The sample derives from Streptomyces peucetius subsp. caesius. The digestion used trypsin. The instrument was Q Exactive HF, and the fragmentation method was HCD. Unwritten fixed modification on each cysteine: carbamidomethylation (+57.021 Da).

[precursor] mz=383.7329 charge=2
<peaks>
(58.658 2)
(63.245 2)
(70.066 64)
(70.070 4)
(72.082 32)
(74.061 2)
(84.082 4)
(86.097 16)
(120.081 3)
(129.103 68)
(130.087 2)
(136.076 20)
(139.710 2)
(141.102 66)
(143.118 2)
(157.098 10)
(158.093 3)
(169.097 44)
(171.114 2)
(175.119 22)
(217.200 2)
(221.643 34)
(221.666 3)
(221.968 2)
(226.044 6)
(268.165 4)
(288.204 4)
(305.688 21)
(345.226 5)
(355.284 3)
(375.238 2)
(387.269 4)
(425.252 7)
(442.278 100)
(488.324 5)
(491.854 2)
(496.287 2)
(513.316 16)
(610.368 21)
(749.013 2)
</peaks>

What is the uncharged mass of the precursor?
Mass (neutral) 765.451 Da, computed as (m/z − 1.00728) × 2.

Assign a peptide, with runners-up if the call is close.
GVPAPGLR, probability 99%

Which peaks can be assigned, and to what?
imm(P) (70.07), imm(V) (72.08), imm(L/I) (86.10), a2 (129.10), internal PA-CO (141.10), internal GL-CO (143.12), b2 (157.10), y1-NH3 (158.09), internal PA (169.10), internal GL (171.11), y1 (175.12), y4(2+) (221.64), internal VPA (268.17), y2 (288.20), y6(2+) (305.69), y3 (345.23), y4-NH3 (425.25), y4 (442.28), y5-NH3 (496.29), y5 (513.32), y6 (610.37)

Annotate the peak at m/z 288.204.
The ion observed at m/z 288.204 is y2. It represents the last 2 residues (LR), charge 1+.

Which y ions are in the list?
y1, y2, y3, y4, y5 and y6.

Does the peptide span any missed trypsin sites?
None present.

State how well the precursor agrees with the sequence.
Calculation gives m/z 383.7321, hence an error of +2.0 ppm.